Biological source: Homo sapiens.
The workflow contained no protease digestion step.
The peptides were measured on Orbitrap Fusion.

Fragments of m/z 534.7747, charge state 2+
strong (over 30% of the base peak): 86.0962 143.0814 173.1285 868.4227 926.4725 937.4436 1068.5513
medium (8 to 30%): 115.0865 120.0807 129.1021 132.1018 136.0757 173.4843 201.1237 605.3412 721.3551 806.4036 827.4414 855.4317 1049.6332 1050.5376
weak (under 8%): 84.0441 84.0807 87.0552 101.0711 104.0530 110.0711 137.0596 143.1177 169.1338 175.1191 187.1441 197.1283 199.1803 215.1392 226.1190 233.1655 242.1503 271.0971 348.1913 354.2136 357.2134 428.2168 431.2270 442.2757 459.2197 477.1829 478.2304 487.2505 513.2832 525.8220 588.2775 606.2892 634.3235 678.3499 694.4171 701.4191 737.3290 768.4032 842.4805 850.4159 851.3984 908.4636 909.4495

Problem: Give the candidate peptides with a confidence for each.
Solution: SLFSDKQMI
Posterior probability: 99%

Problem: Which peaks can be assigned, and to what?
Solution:
m/z 84.0441: Imm-Q-NH3
m/z 84.0807: Imm-K-NH3
m/z 86.0962: Imm-L/I
m/z 101.0711: Imm-Q
m/z 104.0530: Imm-M
m/z 120.0807: Imm-F
m/z 132.1018: y1
m/z 173.1285: a2
m/z 201.1237: b2
m/z 348.1913: b3
m/z 459.2197: internal SDKQ
m/z 478.2304: internal FSDK
m/z 634.3235: y5
m/z 678.3499: b6
m/z 721.3551: y6
m/z 806.4036: b7
m/z 850.4159: y7-H2O
m/z 851.3984: y7-NH3
m/z 868.4227: y7
m/z 909.4495: a8
m/z 937.4436: b8

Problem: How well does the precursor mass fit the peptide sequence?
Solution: m/z calculated: 534.7733. Resulting error: +2.5 ppm.

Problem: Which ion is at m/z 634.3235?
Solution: The identity of the m/z 634.3235 peak is y5: the last 5 residues (DKQMI), charge 1+.

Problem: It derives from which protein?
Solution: DNA replication licensing factor MCM4 (MCM4, P33991), residues 344 to 352.